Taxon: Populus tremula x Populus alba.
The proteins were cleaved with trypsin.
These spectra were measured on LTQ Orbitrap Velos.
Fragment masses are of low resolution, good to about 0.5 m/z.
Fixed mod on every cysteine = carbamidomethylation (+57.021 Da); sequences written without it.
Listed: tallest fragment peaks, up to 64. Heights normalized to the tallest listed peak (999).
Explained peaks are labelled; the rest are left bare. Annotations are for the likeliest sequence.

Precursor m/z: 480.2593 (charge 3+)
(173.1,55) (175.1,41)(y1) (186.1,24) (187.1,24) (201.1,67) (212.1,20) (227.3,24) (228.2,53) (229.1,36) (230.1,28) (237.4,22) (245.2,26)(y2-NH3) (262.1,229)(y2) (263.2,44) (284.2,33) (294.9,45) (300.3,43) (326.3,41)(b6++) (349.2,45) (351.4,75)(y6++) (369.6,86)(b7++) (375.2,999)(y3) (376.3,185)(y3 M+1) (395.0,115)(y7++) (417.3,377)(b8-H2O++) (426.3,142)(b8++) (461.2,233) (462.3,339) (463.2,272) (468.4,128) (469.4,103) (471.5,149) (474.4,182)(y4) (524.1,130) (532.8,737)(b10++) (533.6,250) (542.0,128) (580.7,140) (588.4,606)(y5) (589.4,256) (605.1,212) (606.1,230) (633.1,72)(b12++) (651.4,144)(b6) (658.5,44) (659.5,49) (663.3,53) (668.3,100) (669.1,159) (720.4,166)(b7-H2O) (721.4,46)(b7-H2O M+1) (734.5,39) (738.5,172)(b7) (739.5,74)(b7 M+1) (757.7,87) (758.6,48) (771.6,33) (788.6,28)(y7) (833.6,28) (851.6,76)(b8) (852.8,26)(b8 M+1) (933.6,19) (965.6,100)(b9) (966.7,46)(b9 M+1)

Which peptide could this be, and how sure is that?
* DHLADVSLNVISR (confidence 98%)

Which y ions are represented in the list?
y1, y2, y3, y4, y5, y6 and y7.

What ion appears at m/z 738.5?
At m/z 738.5: b7, corresponding to the first 7 residues (DHLADVS), charge 1+.

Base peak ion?
The peak at m/z 375.2 comes from y3, that is, the last 3 residues (ISR), charge 1+.